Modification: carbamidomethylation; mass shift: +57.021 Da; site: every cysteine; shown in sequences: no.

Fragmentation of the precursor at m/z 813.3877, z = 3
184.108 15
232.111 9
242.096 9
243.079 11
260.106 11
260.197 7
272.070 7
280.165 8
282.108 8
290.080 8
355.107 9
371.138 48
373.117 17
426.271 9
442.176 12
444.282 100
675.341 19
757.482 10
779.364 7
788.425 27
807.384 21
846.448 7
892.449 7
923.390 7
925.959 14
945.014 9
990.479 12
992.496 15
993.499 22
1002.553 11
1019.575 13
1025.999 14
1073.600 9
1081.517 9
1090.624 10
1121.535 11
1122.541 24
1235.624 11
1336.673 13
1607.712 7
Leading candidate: QMQAECTFTNHAFDSLIPSLK [0.90]
Formula: C106H164N28O34S2 | Calculated monoisotopic mass: 2437.1406 Da | Precursor mass error: +0.3 ppm | Source protein: ABC transporter arginine-binding protein 1 (artJ, P30860) | Protein positions: 57-77 | Taxon: Escherichia coli | Neutral mass: 2437.141 Da | Order not fixed by the main ion series: Q1-M2, C6-H11, F13-D14, S15-I17, P18-S19, L20-K21
Marked peaks:
- a2, 232.111
- b2-H2O, 242.096
- b2-NH3, 243.079
- b2, 260.106
- y2, 260.197
- internal EC-H2O, 272.070
- internal EC, 290.080
- b3-NH3, 371.138
- y4-H2O, 426.271
- b4-NH3, 442.176
- y4, 444.282
- y7, 757.482
- p-H2O+++, 807.384
- y16++, 925.959
- y17++, 990.479
- y9-NH3, 1002.553
- y9, 1019.575
- y18++, 1025.999
- y19-NH3++, 1081.517
- y10, 1090.624

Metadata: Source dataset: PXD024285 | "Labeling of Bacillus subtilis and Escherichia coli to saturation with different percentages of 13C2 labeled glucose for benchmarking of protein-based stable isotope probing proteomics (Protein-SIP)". Organisms in this study: Escherichia coli and Bacillus subtilis subsp. subtilis 6051-HGW. Experimental condition: strain: K12; material: cells; medium: M9 minimal medium with glucose; treatment: glucose-2-13C labeling; dose: 0% 13C2 glucose (natural abundance). Protease used: trypsin. Instrument: Q Exactive Plus, HCD.